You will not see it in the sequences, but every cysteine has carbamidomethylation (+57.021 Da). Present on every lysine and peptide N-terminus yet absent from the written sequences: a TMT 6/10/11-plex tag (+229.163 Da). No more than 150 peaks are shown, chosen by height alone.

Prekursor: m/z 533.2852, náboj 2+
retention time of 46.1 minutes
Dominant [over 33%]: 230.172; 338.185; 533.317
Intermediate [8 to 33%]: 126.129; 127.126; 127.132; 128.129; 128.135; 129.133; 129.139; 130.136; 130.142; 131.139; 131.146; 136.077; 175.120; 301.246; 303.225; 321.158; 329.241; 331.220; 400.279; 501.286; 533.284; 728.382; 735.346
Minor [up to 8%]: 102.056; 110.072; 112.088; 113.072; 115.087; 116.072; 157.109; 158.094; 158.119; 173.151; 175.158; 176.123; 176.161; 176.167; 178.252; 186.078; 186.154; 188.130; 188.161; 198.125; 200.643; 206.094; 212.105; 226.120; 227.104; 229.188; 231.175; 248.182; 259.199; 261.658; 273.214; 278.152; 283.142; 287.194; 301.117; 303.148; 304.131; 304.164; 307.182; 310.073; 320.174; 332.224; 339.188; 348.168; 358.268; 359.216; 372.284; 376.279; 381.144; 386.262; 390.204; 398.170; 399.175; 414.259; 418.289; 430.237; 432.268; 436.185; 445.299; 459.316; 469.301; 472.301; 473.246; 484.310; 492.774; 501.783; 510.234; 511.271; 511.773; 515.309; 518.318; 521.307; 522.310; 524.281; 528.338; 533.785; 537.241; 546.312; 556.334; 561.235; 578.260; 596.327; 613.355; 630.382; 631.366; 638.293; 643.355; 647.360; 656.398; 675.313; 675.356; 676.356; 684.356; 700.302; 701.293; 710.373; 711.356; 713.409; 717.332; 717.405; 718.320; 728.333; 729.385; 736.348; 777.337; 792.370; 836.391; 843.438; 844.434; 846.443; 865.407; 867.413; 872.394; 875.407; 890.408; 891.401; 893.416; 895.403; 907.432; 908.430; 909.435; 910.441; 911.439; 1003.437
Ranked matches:
* TPQGDYR (prob. 0.99)
Calculated monoisotopic mass: 1064.5454 Da
Precursor mass error: +9.8 ppm
Matched intensity: 61%
Backbone bonds with an ion: 6 of 6
Protein's organism: Desulfitobacterium hafniense
Order not shown by the fragments: none
Fragment annotation: 112.088 -> Imm-R-NH3; 126.129 -> reporter; 127.126 -> reporter; 127.132 -> reporter; 128.129 -> reporter; 128.135 -> reporter; 129.133 -> reporter; 129.139 -> reporter; 130.136 -> reporter; 130.142 -> reporter; 131.139 -> reporter; 131.146 -> reporter; 136.077 -> Imm-Y; 157.109 -> y1-H2O; 158.094 -> y1-NH3; 175.120 -> y1; 176.123 -> y1 13C; 198.125 -> PQ-CO internal; 226.120 -> PQ internal; 230.172 -> whole tag; 231.175 -> whole tag 13C; 283.142 -> PQG internal; 301.117 -> QGD internal; 303.225 -> a1; 320.174 -> y2-H2O; 321.158 -> y2-NH3; 331.220 -> b1; 332.224 -> b1 13C; 338.185 -> y2; 339.188 -> y2 13C; 398.170 -> PQGD internal; 399.175 -> PQGD internal 13C; 400.279 -> a2; 436.185 -> y3-NH3; 510.234 -> y4; 524.281 -> parent-H2O++; 528.338 -> a3; 533.284 -> parent++; 533.785 -> parent++ 13C; 556.334 -> b3; 561.235 -> PQGDY internal; 596.327 -> b4-NH3; 613.355 -> b4; 638.293 -> y5; 710.373 -> b5-H2O; 711.356 -> b5-NH3; 717.332 -> y6-H2O; 718.320 -> y6-NH3; 728.382 -> b5; 729.385 -> b5 13C; 735.346 -> y6; 736.348 -> y6 13C

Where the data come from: Organism of origin: Desulfitobacterium hafniense DCB-2. Digestion was done with trypsin. How were the spectra acquired? On Orbitrap Fusion Lumos, using HCD.